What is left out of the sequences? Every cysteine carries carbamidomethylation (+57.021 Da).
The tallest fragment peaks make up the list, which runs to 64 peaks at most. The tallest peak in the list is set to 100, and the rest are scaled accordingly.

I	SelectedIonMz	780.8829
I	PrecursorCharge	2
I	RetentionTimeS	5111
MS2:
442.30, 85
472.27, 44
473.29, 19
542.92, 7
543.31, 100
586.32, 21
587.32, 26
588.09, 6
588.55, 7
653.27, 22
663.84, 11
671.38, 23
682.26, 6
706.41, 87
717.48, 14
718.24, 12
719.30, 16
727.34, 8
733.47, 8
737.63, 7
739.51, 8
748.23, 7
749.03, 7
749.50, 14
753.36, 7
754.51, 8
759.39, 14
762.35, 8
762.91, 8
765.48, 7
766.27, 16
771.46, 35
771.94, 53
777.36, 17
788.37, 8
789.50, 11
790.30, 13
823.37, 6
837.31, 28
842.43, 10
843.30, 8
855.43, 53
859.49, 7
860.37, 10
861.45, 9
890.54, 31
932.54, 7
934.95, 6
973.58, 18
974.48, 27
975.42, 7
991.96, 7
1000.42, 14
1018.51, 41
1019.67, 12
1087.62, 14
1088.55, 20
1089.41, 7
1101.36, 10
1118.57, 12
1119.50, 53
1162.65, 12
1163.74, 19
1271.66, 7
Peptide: SFYSGELAYTPVAR
Confidence: near certain, 99%
Other possibilities: none
Elemental formula: C72H105N17O22
Monoisotopic mass: 1559.7620 Da
Intensity explained: 54%
Bonds covered: 8 of 13
Protein: Peptidase A1 domain-containing protein (AB1Y20_022885, A0AB34JC65)
Residues: 221-234
Peak annotations: y4 = 442.30; y5 = 543.31; b6-H2O = 653.27; y12++ = 663.84; b6 = 671.38; y6 = 706.41; y13++ = 737.63; b7-H2O = 766.27; precursor-H2O++ = 771.94; y7 = 777.36; b8-H2O = 837.31; b8 = 855.43; y8 = 890.54; b9-H2O = 1000.42; b9 = 1018.51; b10 = 1119.50; y11 = 1163.74

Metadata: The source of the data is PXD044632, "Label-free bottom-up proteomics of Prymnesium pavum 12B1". Source species: Prymnesium parvum. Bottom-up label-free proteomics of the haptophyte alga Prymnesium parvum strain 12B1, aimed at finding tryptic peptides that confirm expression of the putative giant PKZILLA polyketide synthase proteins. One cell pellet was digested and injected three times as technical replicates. Conditions of this sample: strain: 12B1; material: lyophilized cell pellet; extract: tryptic peptides (urea/SDS lysate). Protease for the digest: trypsin. The measurements used Orbitrap Fusion as the mass spectrometer and CID for fragmentation. Fragments were measured at unit resolution, so match them within 0.5 m/z.